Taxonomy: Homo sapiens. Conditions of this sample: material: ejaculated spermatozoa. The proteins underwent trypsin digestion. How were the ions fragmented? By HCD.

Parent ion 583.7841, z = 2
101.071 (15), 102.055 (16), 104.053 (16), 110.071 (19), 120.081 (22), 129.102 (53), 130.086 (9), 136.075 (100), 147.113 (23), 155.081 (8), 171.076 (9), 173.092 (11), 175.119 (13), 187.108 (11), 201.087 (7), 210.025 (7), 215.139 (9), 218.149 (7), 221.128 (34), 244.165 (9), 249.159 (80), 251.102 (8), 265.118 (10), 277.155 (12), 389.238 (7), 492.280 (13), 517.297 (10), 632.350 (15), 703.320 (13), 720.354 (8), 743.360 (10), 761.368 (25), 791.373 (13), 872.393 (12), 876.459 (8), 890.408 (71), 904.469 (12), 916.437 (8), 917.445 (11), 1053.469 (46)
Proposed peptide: IYEEDQLEK (0.99)
Modifications: none
Theoretical neutral mass: 1165.5503 Da
Error: +2.9 ppm
Bond coverage: 6 of 8
Protein's organism: Homo sapiens
Precursor neutral mass: 1165.554 Da
Residues the ladder does not order: E4-D5, L7-E8
Fragment assignments:
| m/z | ion |
|---|---|
| 136.08 | imm Y |
| 249.16 | a2 |
| 890.41 | y7 |
| 129.10 | y1-H2O |
| 1053.47 | y8 |
| 761.37 | y6 |
| 147.11 | y1 |
| 102.06 | imm E |
| 101.07 | imm Q |
| 277.16 | b2 |
| 872.39 | y7-H2O |
| 517.30 | y4 |
| 743.36 | y6-H2O |
| 130.09 | y1-NH3 |
| 389.24 | y3 |